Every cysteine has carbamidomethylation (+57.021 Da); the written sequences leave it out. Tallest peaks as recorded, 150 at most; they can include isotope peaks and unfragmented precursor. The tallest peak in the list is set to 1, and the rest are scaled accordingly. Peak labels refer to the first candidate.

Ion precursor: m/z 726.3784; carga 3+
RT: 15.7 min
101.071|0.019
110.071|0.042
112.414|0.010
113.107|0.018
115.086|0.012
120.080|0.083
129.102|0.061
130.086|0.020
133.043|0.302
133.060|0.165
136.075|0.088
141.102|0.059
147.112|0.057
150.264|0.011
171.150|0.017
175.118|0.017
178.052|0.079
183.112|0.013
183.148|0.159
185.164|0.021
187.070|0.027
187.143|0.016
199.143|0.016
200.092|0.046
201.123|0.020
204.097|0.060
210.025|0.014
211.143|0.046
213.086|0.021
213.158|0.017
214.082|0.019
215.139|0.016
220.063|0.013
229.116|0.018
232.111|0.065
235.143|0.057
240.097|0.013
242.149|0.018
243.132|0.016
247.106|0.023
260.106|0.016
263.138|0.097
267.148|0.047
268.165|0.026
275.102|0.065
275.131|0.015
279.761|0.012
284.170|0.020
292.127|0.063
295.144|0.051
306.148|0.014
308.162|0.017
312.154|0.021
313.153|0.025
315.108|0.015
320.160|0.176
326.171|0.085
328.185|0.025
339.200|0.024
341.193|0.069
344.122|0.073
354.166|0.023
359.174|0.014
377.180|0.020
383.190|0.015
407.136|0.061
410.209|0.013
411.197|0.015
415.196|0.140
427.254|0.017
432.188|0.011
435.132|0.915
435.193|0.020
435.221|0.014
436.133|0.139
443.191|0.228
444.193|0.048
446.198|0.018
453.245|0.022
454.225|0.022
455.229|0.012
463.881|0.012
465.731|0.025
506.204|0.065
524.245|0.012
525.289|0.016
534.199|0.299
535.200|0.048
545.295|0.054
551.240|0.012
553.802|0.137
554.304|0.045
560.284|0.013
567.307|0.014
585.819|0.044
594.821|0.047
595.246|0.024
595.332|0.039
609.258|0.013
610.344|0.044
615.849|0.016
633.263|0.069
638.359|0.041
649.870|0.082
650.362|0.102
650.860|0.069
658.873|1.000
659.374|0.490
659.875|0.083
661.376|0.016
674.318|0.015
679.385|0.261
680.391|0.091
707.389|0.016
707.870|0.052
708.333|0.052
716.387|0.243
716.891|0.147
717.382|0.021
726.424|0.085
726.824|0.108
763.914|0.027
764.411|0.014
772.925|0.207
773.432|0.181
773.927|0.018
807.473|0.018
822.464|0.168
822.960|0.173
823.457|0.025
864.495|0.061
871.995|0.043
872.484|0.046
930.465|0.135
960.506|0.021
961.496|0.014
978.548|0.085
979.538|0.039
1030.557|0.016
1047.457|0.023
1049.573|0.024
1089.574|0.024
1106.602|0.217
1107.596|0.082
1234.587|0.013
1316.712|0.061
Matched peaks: 147.112: y1; 284.170: y2; 341.193: y3; 679.385: y6; 807.473: y7; 864.495: y8; 978.548: y9; 1049.573: y10; 525.289: y10^2+; 1106.602: y11; 553.802: y11^2+; 610.344: y12^2+; 658.873: y13^2+; 716.387: y14^2+; 772.925: y15^2+; 822.464: y16^2+; 871.995: y17^2+; 275.102: b2; 435.132: b3; 534.199: b4; 633.263: b5; 129.102: y1-18; 130.086: y1-17; 267.148: y2-17; 1089.574: y11-17; 545.295: y11-17^2+; 650.362: y13-17^2+; 707.389: y14-18^2+; 707.870: y14-17^2+; 763.914: y15-18^2+; 247.106: a2; 407.136: a3; 506.204: a4; 171.150: int. VV-28; 183.148: int. PI-28; 185.164: int. VL-28; 199.143: int. VV; 201.123: int. LD-28; 211.143: int. PI; 213.086: int. DP; 213.158: int. VL; 229.116: int. LD; 232.111: int. CV-28; 242.149: int. QL; 260.106: int. CV; 268.165: int. PIG; 326.171: int. LDP; 328.185: int. VLD; 339.200: int. PQL; 359.174: int. CVV; 383.190: int. DPIG; 427.254: int. VVLD; 453.245: int. PIGAN; 101.071: Imm-Q; 110.071: Imm-H; 133.043: Imm-C(cam); 136.075: Imm-Y; 436.133: b3 M+1; 535.200: b4 M+1; 554.304: y11^2+ M+1; 650.860: y13-17^2+ M+1; 659.374: y13^2+ M+1; 659.875: y13^2+ M+2; 680.391: y6 M+1; 716.891: y14^2+ M+1; 764.411: y15-18^2+ M+1; 773.432: y15^2+ M+1; 773.927: y15^2+ M+2; 822.960: y16^2+ M+1; 823.457: y16^2+ M+2; 1107.596: y11 M+1
Top candidate: [Gln->pyro-Glu]-QYCVVLDPIGANGKPQLGHK (99%)
Elemental formula: C97H153N27O28S; Calculated mass: 2176.1099 Da; Precursor error: +1.6 ppm; Matched intensity: 71%; Source protein: Major vault protein alpha (mvpA, P34118); Location: 280-299; Species: Dictyostelium discoideum

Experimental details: The study covers Dictyostelium discoideum and Salmonella enterica subsp. enterica serovar Typhimurium str. 14028S. Conditions of this sample: fraction: gel slice 4. The peptides come from proteins digested with trypsin. Instrument used: Q Exactive. Fragmentation used: HCD.